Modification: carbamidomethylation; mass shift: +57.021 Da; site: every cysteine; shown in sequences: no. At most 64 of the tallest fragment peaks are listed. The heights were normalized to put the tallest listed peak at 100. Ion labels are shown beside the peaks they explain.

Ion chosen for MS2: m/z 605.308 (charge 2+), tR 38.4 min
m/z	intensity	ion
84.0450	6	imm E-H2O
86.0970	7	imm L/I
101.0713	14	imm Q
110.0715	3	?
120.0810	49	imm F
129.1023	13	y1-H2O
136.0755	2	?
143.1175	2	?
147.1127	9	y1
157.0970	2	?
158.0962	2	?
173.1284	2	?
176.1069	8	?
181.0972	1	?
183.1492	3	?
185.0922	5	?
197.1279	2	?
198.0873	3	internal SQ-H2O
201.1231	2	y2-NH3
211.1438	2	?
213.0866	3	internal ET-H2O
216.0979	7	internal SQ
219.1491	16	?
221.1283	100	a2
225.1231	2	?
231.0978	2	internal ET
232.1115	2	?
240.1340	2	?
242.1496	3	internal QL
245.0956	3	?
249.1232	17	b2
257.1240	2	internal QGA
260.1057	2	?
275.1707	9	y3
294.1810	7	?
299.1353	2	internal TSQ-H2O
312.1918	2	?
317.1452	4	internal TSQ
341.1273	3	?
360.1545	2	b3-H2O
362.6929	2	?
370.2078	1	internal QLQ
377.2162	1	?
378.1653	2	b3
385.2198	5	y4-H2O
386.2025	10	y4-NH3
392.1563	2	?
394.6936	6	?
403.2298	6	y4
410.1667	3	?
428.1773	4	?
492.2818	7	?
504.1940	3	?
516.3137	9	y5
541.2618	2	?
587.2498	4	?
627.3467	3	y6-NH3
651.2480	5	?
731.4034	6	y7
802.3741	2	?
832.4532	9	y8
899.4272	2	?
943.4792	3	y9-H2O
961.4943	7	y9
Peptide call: TFETSQLQGAK, almost certain
Chemical formula: C52H84N14O19
Calculated monoisotopic mass: 1208.6037 Da
Backbone bonds with an ion: 7 of 10
Organism: Saccharomyces cerevisiae
Precursor neutral mass: 1208.601 Da
Termini: one end was not made by the enzyme

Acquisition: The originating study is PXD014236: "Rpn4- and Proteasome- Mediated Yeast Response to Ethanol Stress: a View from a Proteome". The sample was prepared from Saccharomyces cerevisiae. Cells lysed by sonication in ProteaseMAX, reduced, alkylated, trypsin digested, desalted on Oasis HLB. Nano LC C18 (120 min gradient) on Q Exactive HF, DDA top 15. The sample: medium: YPD. Protease for the digest: trypsin. The data come from Q Exactive HF.